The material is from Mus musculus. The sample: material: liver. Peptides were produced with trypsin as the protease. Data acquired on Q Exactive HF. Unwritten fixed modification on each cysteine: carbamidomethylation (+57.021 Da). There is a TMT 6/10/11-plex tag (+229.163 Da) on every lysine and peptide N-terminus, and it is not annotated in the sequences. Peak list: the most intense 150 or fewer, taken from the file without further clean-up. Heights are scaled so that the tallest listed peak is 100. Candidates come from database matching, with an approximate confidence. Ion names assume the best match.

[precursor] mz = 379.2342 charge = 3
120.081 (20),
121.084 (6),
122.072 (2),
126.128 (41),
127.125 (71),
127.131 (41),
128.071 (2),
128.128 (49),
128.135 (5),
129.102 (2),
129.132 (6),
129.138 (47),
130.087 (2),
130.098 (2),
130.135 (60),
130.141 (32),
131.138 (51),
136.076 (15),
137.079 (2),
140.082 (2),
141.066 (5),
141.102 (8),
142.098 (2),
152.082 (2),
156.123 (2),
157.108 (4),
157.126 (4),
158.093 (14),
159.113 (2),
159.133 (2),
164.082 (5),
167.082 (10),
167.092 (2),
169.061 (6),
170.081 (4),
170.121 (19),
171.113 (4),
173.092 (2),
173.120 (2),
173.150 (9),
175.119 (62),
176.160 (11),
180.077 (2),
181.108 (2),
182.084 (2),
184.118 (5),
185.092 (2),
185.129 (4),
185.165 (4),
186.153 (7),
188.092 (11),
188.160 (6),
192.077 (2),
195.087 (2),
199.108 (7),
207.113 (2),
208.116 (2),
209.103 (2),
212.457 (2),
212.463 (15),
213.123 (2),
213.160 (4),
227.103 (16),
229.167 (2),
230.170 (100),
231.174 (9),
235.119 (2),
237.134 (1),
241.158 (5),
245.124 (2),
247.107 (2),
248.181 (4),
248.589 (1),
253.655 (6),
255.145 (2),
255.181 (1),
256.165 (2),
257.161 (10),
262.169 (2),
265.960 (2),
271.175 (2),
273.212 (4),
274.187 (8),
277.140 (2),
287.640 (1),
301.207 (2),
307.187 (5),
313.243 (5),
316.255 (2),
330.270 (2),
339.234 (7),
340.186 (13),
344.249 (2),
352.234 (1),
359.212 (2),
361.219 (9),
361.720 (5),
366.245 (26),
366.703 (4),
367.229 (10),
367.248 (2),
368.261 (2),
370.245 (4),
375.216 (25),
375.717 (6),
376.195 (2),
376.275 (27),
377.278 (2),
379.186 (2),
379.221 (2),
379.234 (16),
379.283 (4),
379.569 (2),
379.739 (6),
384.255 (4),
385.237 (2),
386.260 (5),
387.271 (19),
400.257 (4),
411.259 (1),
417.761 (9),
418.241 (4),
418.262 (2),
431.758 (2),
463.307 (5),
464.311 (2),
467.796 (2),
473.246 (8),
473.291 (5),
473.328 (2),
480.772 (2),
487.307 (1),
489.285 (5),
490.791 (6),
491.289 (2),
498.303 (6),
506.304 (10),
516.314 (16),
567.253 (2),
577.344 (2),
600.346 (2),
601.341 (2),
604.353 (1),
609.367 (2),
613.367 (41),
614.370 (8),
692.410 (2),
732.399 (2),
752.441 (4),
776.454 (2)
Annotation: 230.170 whole tag; 127.125 reporter ion; 175.119 y1; 130.135 reporter ion; 131.138 reporter ion; 128.128 reporter ion; 129.138 reporter ion; 127.131 reporter ion; 613.367 y5; 126.128 reporter ion; 130.141 reporter ion; 375.216 b4 2+; 387.271 y3; 516.314 y4; 379.234 parent 3+; 158.093 y1-NH3; 340.186 int(PEL); 506.304 b2-NH3; 367.229 b1; 257.161 y2-NH3; 231.174 whole tag M+1; 274.187 y2; 614.370 y5 M+1; 339.234 a1; 253.655 b2-NH3 2+; 498.303 y4-H2O; 129.132 reporter ion; 375.717 b4 2+ M+1; 128.135 reporter ion; 307.187 y5 2+; 184.118 b1 2+; 370.245 y3-NH3; 752.441 y6-NH3; 157.108 y1-H2O; 366.703 b4-NH3 2+; 431.758 b5 2+; 262.169 b2 2+; 379.569 parent 3+ M+1; 385.237 y6 2+; 732.399 b4-NH3
Top hit: HRPELVR, probability 99%
Calculated monoisotopic mass: 1134.6825 Da; Precursor mass error: -1.5 ppm; Matched intensity: 64%; Bonds covered: 6 of 6; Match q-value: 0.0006; Neutral mass: 1134.681 Da; Termini: one end was not made by the enzyme; Residues whose order the peaks leave open: none